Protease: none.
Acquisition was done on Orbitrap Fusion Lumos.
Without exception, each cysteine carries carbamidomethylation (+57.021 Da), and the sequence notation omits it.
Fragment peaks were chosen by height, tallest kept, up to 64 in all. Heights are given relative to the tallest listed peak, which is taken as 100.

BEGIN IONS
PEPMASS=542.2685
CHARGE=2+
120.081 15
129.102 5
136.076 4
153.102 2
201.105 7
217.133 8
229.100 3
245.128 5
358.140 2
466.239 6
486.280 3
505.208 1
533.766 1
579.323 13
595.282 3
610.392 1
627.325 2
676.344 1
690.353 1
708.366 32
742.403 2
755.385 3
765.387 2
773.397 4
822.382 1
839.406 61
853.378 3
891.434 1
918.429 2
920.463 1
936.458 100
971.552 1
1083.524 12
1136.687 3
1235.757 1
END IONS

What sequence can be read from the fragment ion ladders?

The precursor sits at m/z 542.2685 with charge 2+, so the neutral mass is 1082.522 Da.

Beginning at water plus a proton (19.018), read the y ions from the C-terminus:
y(n) 466.239: +447.221 = a gap that this step does not resolve
y(n) 579.323: +113.084 = L/I
y(n) 708.366: +129.043 = E
y(n) 839.406: +131.040 = M
y(n) 936.458: +97.052 = P
From the last y ion up to MH+: 147.07 = F

b-ion series, N-terminus onward, starting at 1.007 (a proton):
b2 245.128: +244.121 = possibly F + P, or L/I + M
b4 505.208: +260.080 = possibly E + M

What the steps support is FPMEL{447.221}; they leave the rest open. L is written for L/I.

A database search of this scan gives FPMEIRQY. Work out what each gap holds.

RQY weighs 447.223, for the gap of 447.221.
Its calculated mass is 1082.522 Da, and the precursor gives 1082.522.

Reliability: confident, 99%
Identified fragments:
* 120.081 = immonium F
* 136.076 = immonium Y
* 201.105 = int. PM-CO
* 217.133 = a2
* 229.100 = int. PM
* 245.128 = b2
* 358.140 = int. PME
* 466.239 = y3
* 505.208 = b4
* 579.323 = y4
* 627.325 = int. PMEIR
* 690.353 = y5-H2O
* 708.366 = y5
* 755.385 = int. PMEIRQ
* 822.382 = y6-NH3
* 839.406 = y6
* 936.458 = y7
* 1083.524 = prec